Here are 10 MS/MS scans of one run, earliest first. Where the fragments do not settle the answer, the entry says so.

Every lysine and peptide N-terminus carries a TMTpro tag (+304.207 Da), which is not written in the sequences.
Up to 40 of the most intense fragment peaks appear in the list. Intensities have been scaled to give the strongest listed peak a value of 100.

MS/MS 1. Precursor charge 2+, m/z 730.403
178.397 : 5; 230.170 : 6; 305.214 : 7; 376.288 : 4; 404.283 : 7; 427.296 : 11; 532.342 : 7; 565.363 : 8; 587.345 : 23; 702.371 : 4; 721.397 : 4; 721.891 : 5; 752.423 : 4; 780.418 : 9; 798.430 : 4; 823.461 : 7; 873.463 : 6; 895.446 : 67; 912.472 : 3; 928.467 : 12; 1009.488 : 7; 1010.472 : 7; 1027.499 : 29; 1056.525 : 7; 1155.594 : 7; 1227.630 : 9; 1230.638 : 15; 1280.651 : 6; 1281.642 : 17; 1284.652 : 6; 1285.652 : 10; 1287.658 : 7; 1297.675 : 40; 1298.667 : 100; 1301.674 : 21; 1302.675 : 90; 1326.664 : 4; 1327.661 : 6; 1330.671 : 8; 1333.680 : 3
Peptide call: VQPEDNK and a sodium ion in place of a proton (+21.982 Da), position not fixed by the fragments
Match confidence: 0.90
Other possibilities: -
Measured neutral mass: 1458.791 Da
Assigned peaks:
178.397 : 5 = unassigned; 230.170 : 6 = unassigned; 305.214 : 7 = tag ion; 376.288 : 4 = a1; 404.283 : 7 = b1; 427.296 : 11 = unassigned; 532.342 : 7 = b2; 565.363 : 8 = y2; 587.345 : 23 = unassigned; 702.371 : 4 = y3; 721.397 : 4 = precursor-H2O²⁺; 721.891 : 5 = precursor-NH3²⁺; 752.423 : 4 = unassigned; 780.418 : 9 = unassigned; 798.430 : 4 = unassigned; 823.461 : 7 = unassigned; 873.463 : 6 = unassigned; 895.446 : 67 = b5; 912.472 : 3 = unassigned; 928.467 : 12 = y5; 1009.488 : 7 = b6; 1010.472 : 7 = unassigned; 1027.499 : 29 = unassigned; 1056.525 : 7 = y6; 1155.594 : 7 = unassigned; 1227.630 : 9 = unassigned; 1230.638 : 15 = unassigned; 1280.651 : 6 = unassigned; 1281.642 : 17 = unassigned; 1284.652 : 6 = unassigned; 1285.652 : 10 = unassigned; 1287.658 : 7 = unassigned; 1297.675 : 40 = unassigned; 1298.667 : 100 = unassigned; 1301.674 : 21 = unassigned; 1302.675 : 90 = unassigned; 1326.664 : 4 = unassigned; 1327.661 : 6 = unassigned; 1330.671 : 8 = unassigned; 1333.680 : 3 = unassigned

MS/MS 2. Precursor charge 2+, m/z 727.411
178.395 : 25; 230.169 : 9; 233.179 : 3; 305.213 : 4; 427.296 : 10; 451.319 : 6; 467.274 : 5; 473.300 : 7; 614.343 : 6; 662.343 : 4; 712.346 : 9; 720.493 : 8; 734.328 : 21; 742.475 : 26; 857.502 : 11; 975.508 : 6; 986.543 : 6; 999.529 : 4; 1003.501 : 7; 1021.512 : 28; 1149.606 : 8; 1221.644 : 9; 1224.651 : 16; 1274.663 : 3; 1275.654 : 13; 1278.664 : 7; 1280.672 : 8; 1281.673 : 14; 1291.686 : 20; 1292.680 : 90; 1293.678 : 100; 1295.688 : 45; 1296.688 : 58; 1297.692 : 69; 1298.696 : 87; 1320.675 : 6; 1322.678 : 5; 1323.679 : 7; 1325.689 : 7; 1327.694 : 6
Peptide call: YEDVVAK and a sodium ion in place of a proton (+21.982 Da), position not fixed by the fragments
Match confidence: 0.40
Other possibilities: something else, probability 0.60
Measured neutral mass: 1452.807 Da
Assigned peaks:
178.395 : 25 = unassigned; 230.169 : 9 = unassigned; 233.179 : 3 = unassigned; 305.213 : 4 = tag ion; 427.296 : 10 = unassigned; 451.319 : 6 = y1; 467.274 : 5 = unassigned; 473.300 : 7 = unassigned; 614.343 : 6 = unassigned; 662.343 : 4 = unassigned; 712.346 : 9 = unassigned; 720.493 : 8 = y4; 734.328 : 21 = b3; 742.475 : 26 = unassigned; 857.502 : 11 = y5; 975.508 : 6 = a6; 986.543 : 6 = y6; 999.529 : 4 = unassigned; 1003.501 : 7 = b6; 1021.512 : 28 = unassigned; 1149.606 : 8 = unassigned; 1221.644 : 9 = unassigned; 1224.651 : 16 = unassigned; 1274.663 : 3 = unassigned; 1275.654 : 13 = unassigned; 1278.664 : 7 = unassigned; 1280.672 : 8 = unassigned; 1281.673 : 14 = unassigned; 1291.686 : 20 = unassigned; 1292.680 : 90 = unassigned; 1293.678 : 100 = unassigned; 1295.688 : 45 = unassigned; 1296.688 : 58 = unassigned; 1297.692 : 69 = unassigned; 1298.696 : 87 = unassigned; 1320.675 : 6 = unassigned; 1322.678 : 5 = unassigned; 1323.679 : 7 = unassigned; 1325.689 : 7 = unassigned; 1327.694 : 6 = unassigned

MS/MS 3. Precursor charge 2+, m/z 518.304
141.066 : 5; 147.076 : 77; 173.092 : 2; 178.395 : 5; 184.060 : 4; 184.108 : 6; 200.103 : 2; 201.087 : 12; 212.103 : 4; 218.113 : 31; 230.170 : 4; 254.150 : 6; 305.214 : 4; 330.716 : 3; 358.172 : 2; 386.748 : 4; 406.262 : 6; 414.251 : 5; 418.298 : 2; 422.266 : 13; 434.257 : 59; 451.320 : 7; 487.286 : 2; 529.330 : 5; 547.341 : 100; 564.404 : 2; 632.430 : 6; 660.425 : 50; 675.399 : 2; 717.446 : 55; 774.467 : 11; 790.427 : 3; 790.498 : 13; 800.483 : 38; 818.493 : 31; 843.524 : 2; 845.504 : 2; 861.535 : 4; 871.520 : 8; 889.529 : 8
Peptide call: EILGTAQ
Match confidence: 0.99
Other possibilities: -
Mods: only the fixed ones
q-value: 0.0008
Measured neutral mass: 1034.593 Da
Specificity: one end was not made by the enzyme
Assigned peaks:
141.066 : 5 = unassigned; 147.076 : 77 = y1; 173.092 : 2 = TA internal; 178.395 : 5 = unassigned; 184.060 : 4 = unassigned; 184.108 : 6 = unassigned; 200.103 : 2 = y2-H2O; 201.087 : 12 = y2-NH3; 212.103 : 4 = unassigned; 218.113 : 31 = y2; 230.170 : 4 = unassigned; 254.150 : 6 = unassigned; 305.214 : 4 = tag ion; 330.716 : 3 = unassigned; 358.172 : 2 = y4-H2O; 386.748 : 4 = unassigned; 406.262 : 6 = a1; 414.251 : 5 = unassigned; 418.298 : 2 = unassigned; 422.266 : 13 = unassigned; 434.257 : 59 = b1; 451.320 : 7 = unassigned; 487.286 : 2 = unassigned; 529.330 : 5 = b2-H2O; 547.341 : 100 = b2; 564.404 : 2 = unassigned; 632.430 : 6 = a3; 660.425 : 50 = b3; 675.399 : 2 = unassigned; 717.446 : 55 = b4; 774.467 : 11 = unassigned; 790.427 : 3 = unassigned; 790.498 : 13 = a5; 800.483 : 38 = b5-H2O; 818.493 : 31 = b5; 843.524 : 2 = unassigned; 845.504 : 2 = unassigned; 861.535 : 4 = a6; 871.520 : 8 = b6-H2O; 889.529 : 8 = b6

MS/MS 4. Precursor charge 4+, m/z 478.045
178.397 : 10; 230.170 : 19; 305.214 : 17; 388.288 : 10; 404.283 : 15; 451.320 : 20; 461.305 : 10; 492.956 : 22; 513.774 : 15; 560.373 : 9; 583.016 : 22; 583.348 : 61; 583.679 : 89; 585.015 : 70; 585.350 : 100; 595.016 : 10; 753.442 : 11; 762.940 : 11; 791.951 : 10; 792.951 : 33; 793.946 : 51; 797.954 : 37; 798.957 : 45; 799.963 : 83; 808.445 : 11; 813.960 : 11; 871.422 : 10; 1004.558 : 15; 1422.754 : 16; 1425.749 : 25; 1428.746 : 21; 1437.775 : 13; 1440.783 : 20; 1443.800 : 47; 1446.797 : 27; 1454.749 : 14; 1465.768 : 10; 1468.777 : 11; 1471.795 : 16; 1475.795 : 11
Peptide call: VGVLSEDKK with a sodium ion in place of a proton (+21.982 Da) (unlocalised)
Match confidence: 0.40
Other possibilities: something else, probability 0.60
Measured neutral mass: 1908.151 Da
Assigned peaks:
178.397 : 10 = unassigned; 230.170 : 19 = unassigned; 305.214 : 17 = tag ion; 388.288 : 10 = unassigned; 404.283 : 15 = b1; 451.320 : 20 = y1; 461.305 : 10 = b2; 492.956 : 22 = unassigned; 513.774 : 15 = unassigned; 560.373 : 9 = b3; 583.016 : 22 = unassigned; 583.348 : 61 = unassigned; 583.679 : 89 = unassigned; 585.015 : 70 = unassigned; 585.350 : 100 = unassigned; 595.016 : 10 = unassigned; 753.442 : 11 = y8²⁺; 762.940 : 11 = unassigned; 791.951 : 10 = unassigned; 792.951 : 33 = unassigned; 793.946 : 51 = unassigned; 797.954 : 37 = unassigned; 798.957 : 45 = unassigned; 799.963 : 83 = unassigned; 808.445 : 11 = unassigned; 813.960 : 11 = unassigned; 871.422 : 10 = unassigned; 1004.558 : 15 = unassigned; 1422.754 : 16 = unassigned; 1425.749 : 25 = unassigned; 1428.746 : 21 = unassigned; 1437.775 : 13 = unassigned; 1440.783 : 20 = unassigned; 1443.800 : 47 = unassigned; 1446.797 : 27 = unassigned; 1454.749 : 14 = unassigned; 1465.768 : 10 = unassigned; 1468.777 : 11 = unassigned; 1471.795 : 16 = unassigned; 1475.795 : 11 = unassigned

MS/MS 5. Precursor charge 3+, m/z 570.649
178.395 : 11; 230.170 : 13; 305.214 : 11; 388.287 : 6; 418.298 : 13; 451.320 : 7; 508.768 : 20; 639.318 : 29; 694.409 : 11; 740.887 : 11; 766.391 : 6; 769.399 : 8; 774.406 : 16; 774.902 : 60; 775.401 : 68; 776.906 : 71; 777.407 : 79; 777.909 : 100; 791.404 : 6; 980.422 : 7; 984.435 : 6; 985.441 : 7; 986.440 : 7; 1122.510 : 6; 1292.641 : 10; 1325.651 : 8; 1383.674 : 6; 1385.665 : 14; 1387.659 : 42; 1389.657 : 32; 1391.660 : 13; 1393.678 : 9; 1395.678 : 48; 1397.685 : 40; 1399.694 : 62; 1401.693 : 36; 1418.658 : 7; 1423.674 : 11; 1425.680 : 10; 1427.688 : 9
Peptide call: not identified
Measured neutral mass: 1708.925 Da

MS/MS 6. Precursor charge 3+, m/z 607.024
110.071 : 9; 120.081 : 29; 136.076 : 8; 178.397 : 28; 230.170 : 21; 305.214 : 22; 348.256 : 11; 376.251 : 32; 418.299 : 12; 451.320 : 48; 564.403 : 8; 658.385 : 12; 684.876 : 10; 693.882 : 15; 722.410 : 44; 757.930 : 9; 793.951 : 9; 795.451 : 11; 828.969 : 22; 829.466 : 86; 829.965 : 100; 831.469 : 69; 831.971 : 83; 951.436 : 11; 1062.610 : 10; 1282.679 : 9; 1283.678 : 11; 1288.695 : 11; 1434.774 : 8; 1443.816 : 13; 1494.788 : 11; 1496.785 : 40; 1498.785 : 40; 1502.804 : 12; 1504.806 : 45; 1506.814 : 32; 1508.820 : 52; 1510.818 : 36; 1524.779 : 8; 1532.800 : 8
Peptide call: LHINDETQLK
Match confidence: 0.15
Other possibilities: APNAVVITFEK with a sodium ion in place of a proton (+21.982 Da); the site is not settled, probability 0.15; something else, probability 0.70
More than one sequence is compatible with the scan.
Measured neutral mass: 1818.050 Da
Assigned peaks (best match):
110.071 : 9 = immonium H; 120.081 : 29 = unassigned; 136.076 : 8 = unassigned; 178.397 : 28 = unassigned; 230.170 : 21 = unassigned; 305.214 : 22 = tag ion; 348.256 : 11 = unassigned; 376.251 : 32 = unassigned; 418.299 : 12 = b1; 451.320 : 48 = y1; 564.403 : 8 = y2; 658.385 : 12 = unassigned; 684.876 : 10 = b9²⁺; 693.882 : 15 = unassigned; 722.410 : 44 = unassigned; 757.930 : 9 = unassigned; 793.951 : 9 = unassigned; 795.451 : 11 = unassigned; 828.969 : 22 = unassigned; 829.466 : 86 = unassigned; 829.965 : 100 = unassigned; 831.469 : 69 = unassigned; 831.971 : 83 = unassigned; 951.436 : 11 = unassigned; 1062.610 : 10 = unassigned; 1282.679 : 9 = unassigned; 1283.678 : 11 = unassigned; 1288.695 : 11 = unassigned; 1434.774 : 8 = unassigned; 1443.816 : 13 = unassigned; 1494.788 : 11 = unassigned; 1496.785 : 40 = unassigned; 1498.785 : 40 = unassigned; 1502.804 : 12 = unassigned; 1504.806 : 45 = unassigned; 1506.814 : 32 = unassigned; 1508.820 : 52 = unassigned; 1510.818 : 36 = unassigned; 1524.779 : 8 = unassigned; 1532.800 : 8 = unassigned

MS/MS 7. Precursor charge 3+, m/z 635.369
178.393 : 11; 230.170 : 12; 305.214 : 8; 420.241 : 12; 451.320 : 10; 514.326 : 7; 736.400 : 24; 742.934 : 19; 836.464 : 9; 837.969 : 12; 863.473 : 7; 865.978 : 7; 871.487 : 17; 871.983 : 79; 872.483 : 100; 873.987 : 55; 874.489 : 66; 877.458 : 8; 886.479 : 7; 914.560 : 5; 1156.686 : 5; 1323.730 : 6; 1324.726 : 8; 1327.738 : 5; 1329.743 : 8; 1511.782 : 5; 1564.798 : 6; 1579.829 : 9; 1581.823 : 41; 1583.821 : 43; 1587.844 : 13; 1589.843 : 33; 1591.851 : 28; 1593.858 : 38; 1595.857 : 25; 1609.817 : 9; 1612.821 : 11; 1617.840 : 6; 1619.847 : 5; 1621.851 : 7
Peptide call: unknown
Measured neutral mass: 1903.085 Da

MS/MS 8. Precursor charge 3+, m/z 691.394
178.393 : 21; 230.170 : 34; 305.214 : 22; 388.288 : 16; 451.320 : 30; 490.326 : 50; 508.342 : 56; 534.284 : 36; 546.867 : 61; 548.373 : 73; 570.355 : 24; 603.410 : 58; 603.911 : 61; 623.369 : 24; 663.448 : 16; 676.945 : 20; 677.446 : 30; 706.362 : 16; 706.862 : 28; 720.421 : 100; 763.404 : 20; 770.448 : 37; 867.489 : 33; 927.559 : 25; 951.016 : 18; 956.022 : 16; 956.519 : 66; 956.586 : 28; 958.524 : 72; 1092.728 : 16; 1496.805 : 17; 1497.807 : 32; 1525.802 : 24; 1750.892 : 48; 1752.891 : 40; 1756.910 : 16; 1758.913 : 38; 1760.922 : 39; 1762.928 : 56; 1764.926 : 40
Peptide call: NDLQEQLPFIPK with a sodium ion in place of a proton (+21.982 Da); the site is not settled
Match confidence: 0.25
Other possibilities: something else, probability 0.75
Measured neutral mass: 2071.160 Da
Assigned peaks:
178.393 : 21 = unassigned; 230.170 : 34 = unassigned; 305.214 : 22 = tag ion; 388.288 : 16 = unassigned; 451.320 : 30 = y1; 490.326 : 50 = unassigned; 508.342 : 56 = unassigned; 534.284 : 36 = b2; 546.867 : 61 = unassigned; 548.373 : 73 = y2; 570.355 : 24 = unassigned; 603.410 : 58 = unassigned; 603.911 : 61 = unassigned; 623.369 : 24 = unassigned; 663.448 : 16 = unassigned; 676.945 : 20 = unassigned; 677.446 : 30 = unassigned; 706.362 : 16 = unassigned; 706.862 : 28 = unassigned; 720.421 : 100 = unassigned; 763.404 : 20 = unassigned; 770.448 : 37 = unassigned; 867.489 : 33 = unassigned; 927.559 : 25 = unassigned; 951.016 : 18 = unassigned; 956.022 : 16 = unassigned; 956.519 : 66 = unassigned; 956.586 : 28 = unassigned; 958.524 : 72 = unassigned; 1092.728 : 16 = unassigned; 1496.805 : 17 = unassigned; 1497.807 : 32 = unassigned; 1525.802 : 24 = unassigned; 1750.892 : 48 = unassigned; 1752.891 : 40 = unassigned; 1756.910 : 16 = unassigned; 1758.913 : 38 = unassigned; 1760.922 : 39 = unassigned; 1762.928 : 56 = unassigned; 1764.926 : 40 = unassigned

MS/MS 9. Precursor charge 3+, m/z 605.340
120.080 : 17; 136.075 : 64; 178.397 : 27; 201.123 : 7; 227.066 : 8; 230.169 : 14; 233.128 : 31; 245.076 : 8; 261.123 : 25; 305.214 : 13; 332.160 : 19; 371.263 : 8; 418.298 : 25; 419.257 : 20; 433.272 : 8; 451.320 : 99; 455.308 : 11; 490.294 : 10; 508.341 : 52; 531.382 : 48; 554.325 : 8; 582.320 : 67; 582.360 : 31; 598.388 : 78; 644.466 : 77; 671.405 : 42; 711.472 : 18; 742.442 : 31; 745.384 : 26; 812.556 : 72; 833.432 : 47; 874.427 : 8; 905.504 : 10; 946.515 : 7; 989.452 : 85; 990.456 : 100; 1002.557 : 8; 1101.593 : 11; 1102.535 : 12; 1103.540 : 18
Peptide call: NYYEDLLFK selected as M+1
Match confidence: 0.99
Other possibilities: -
Mods: only the fixed ones
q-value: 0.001
Measured neutral mass: 1812.998 Da (M+1 peak)
Assigned peaks:
120.080 : 17 = immonium F; 136.075 : 64 = immonium Y; 178.397 : 27 = unassigned; 201.123 : 7 = unassigned; 227.066 : 8 = unassigned; 230.169 : 14 = unassigned; 233.128 : 31 = unassigned; 245.076 : 8 = unassigned; 261.123 : 25 = unassigned; 305.214 : 13 = tag ion; 332.160 : 19 = unassigned; 371.263 : 8 = unassigned; 418.298 : 25 = unassigned; 419.257 : 20 = b1; 433.272 : 8 = unassigned; 451.320 : 99 = y1; 455.308 : 11 = unassigned; 490.294 : 10 = unassigned; 508.341 : 52 = unassigned; 531.382 : 48 = unassigned; 554.325 : 8 = a2; 582.320 : 67 = b2; 582.360 : 31 = unassigned; 598.388 : 78 = y2; 644.466 : 77 = unassigned; 671.405 : 42 = unassigned; 711.472 : 18 = y3; 742.442 : 31 = unassigned; 745.384 : 26 = b3; 812.556 : 72 = unassigned; 833.432 : 47 = unassigned; 874.427 : 8 = b4; 905.504 : 10 = unassigned; 946.515 : 7 = unassigned; 989.452 : 85 = b5; 990.456 : 100 = b5 M+1; 1002.557 : 8 = unassigned; 1101.593 : 11 = unassigned; 1102.535 : 12 = b6; 1103.540 : 18 = b6 M+1

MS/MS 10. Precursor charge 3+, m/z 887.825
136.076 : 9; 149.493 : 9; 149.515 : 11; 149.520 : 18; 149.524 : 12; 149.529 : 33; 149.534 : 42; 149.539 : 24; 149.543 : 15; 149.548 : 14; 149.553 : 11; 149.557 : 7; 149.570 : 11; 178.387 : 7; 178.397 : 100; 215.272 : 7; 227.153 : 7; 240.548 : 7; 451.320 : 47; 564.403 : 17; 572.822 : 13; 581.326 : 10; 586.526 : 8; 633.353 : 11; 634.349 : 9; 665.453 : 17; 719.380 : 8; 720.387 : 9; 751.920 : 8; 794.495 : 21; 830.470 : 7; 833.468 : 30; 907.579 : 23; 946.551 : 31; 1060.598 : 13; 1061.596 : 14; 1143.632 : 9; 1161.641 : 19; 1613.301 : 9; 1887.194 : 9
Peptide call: GDVGSLLNTYNDTVIETLK selected as M+1
Match confidence: 0.95
Other possibilities: -
Mods: only the fixed ones
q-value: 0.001
Measured neutral mass: 2660.453 Da (M+1 peak)
Assigned peaks:
136.076 : 9 = immonium Y; 149.493 : 9 = unassigned; 149.515 : 11 = unassigned; 149.520 : 18 = unassigned; 149.524 : 12 = unassigned; 149.529 : 33 = unassigned; 149.534 : 42 = unassigned; 149.539 : 24 = unassigned; 149.543 : 15 = unassigned; 149.548 : 14 = unassigned; 149.553 : 11 = unassigned; 149.557 : 7 = unassigned; 149.570 : 11 = unassigned; 178.387 : 7 = unassigned; 178.397 : 100 = unassigned; 215.272 : 7 = unassigned; 227.153 : 7 = unassigned; 240.548 : 7 = unassigned; 451.320 : 47 = y1; 564.403 : 17 = y2; 572.822 : 13 = unassigned; 581.326 : 10 = unassigned; 586.526 : 8 = unassigned; 633.353 : 11 = b4; 634.349 : 9 = unassigned; 665.453 : 17 = y3; 719.380 : 8 = unassigned; 720.387 : 9 = b5; 751.920 : 8 = unassigned; 794.495 : 21 = y4; 830.470 : 7 = unassigned; 833.468 : 30 = b6; 907.579 : 23 = y5; 946.551 : 31 = b7; 1060.598 : 13 = b8; 1061.596 : 14 = b8 M+1; 1143.632 : 9 = b9-H2O; 1161.641 : 19 = b9; 1613.301 : 9 = unassigned; 1887.194 : 9 = unassigned

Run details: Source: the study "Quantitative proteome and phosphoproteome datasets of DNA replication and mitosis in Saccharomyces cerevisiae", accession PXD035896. Organism of origin: Saccharomyces cerevisiae. The study profiles proteome and phosphoproteome changes during S-phase progression and mitotic arrest in budding yeast. Triplicate cultures were synchronized in G1 with alpha factor and released into fresh medium (harvested at 30 and 40 min, early and late S-phase) or into nocodazole (harvested at 90 min, mitotic arrest). Samples were multiplexed with TMT isobaric tags. Cells harvested by centrifugation, rinsed with 20% TCA, digested, TMT-labelled and multiplexed; proteome and phosphopeptide-enriched fractions analysed on Orbitrap Fusion Lumos and Orbitrap Eclipse. Sample details: strain: W303; material: cells; genotype: wild type; medium: YEPD (yeast extract, peptone, glucose); method: TMT isobaric labelling. The protein sample was treated with trypsin for digestion. Acquired with HCD fragmentation.